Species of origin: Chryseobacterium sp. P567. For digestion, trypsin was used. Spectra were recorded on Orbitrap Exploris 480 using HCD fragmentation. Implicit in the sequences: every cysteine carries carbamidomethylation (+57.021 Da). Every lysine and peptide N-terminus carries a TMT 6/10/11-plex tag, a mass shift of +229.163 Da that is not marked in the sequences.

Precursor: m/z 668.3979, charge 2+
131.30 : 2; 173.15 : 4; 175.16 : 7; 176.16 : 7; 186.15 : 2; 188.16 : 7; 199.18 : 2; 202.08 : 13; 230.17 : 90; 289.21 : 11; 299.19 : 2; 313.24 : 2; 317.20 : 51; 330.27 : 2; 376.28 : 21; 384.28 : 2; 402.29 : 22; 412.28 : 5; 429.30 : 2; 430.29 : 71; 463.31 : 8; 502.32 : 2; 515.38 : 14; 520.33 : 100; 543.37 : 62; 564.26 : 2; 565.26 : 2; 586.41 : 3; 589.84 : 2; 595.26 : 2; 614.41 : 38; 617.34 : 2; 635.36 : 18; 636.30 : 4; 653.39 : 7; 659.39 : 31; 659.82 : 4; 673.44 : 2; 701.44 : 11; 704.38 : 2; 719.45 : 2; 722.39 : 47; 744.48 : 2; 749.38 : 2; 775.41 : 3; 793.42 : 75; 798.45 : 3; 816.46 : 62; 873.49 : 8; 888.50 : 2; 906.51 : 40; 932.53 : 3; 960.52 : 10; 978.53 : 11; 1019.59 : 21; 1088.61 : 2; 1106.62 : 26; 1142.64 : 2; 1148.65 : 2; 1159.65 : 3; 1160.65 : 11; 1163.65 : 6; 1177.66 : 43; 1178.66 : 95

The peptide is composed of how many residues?
A total of 9 residues.

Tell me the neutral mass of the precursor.
1334.781 Da, found by subtracting 1.00728 from the m/z and multiplying the difference by 2.

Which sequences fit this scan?
- SLIASDGSK, probability 99%

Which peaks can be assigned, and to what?
tag ion 230.17
a1 289.21
b1 317.20
y1 376.28
a2 402.29
b2-18 412.28
b2 430.29
y2 463.31
y3-18 502.32
a3 515.38
y3 520.33
b3 543.37
a4 586.41
b4 614.41
y4-18 617.34
y4 635.36
prec-18(2+) 659.39
a5 673.44
b5 701.44
y5-18 704.38
y5 722.39
y6-18 775.41
y6 793.42
b6-18 798.45
b6 816.46
b7 873.49
y7-18 888.50
y7 906.51
a8 932.53
b8 960.52
y8 1019.59

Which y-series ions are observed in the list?
y1, y2, y3, y4, y5, y6, y7 and y8.

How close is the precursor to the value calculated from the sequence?
The calculated m/z comes out at 668.3978, for an error of +0.1 ppm.

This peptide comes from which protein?
Glutamine cyclotransferase (EU348_03015, A0A411DII5, Chryseobacterium indologenes), residues 226 to 234.